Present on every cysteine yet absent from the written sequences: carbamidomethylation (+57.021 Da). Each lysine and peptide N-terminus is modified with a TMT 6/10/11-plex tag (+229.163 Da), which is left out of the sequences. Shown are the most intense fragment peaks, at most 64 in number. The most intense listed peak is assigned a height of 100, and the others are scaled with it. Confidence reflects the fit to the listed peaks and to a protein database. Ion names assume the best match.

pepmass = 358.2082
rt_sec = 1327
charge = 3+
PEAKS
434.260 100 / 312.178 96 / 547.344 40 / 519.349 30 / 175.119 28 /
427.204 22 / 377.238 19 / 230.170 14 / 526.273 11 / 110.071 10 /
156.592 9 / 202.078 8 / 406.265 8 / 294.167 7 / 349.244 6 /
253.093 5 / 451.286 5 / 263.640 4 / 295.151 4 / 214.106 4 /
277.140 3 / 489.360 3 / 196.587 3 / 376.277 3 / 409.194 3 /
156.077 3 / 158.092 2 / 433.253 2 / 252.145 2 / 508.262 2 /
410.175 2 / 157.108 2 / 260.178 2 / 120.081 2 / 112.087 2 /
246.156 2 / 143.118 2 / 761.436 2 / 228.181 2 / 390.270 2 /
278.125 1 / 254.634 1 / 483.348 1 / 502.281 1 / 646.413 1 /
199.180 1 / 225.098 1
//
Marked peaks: 175.119: y(1) +R | 312.178: y(2) +H | 156.592: y(2)++ | 427.204: y(3) +N[+0.9840] | 214.106: y(3)++ | 526.273: y(4) +V | 263.640: y(4)++ | 377.238: b(1) +F | 434.260: b(2) +G | 547.344: b(3) +I | 646.413: b(4) +V | 761.436: b(5) +N[+0.9840] | 157.108: y(1)-H2O | 158.092: y(1)-NH3 | 294.167: y(2)-H2O | 295.151: y(2)-NH3 | 409.194: y(3)-H2O | 410.175: y(3)-NH3 | 508.262: y(4)-H2O | 349.244: a(1) | 406.265: a(2) | 519.349: a(3) | 225.098: internal N[+0.9840]H-CO | 253.093: internal N[+0.9840]H | 110.071: imm(H) | 112.087: imm(R-NH3) | 120.081: imm(F) | 230.170: intact tag
Ranking:
- FGIVN[+0.9840]HR, 0.99
Modifications: deamidation on N5
Chemical formula: C46[13C]4H78N13[15N]O12
Error: -0.0 ppm
Share of listed intensity explained: 90%
Precursor neutral mass: 1071.603 Da
Residues whose order the peaks leave open: none

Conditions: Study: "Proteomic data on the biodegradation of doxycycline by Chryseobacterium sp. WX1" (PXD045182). This one is from Chryseobacterium sp. P567. Recorded for this sample: strain: WX1; material: cells; time: 24 h; medium: doxycycline degradation medium. enzyme=trypsin. MS/MS on Orbitrap Exploris 480, fragmentation by HCD.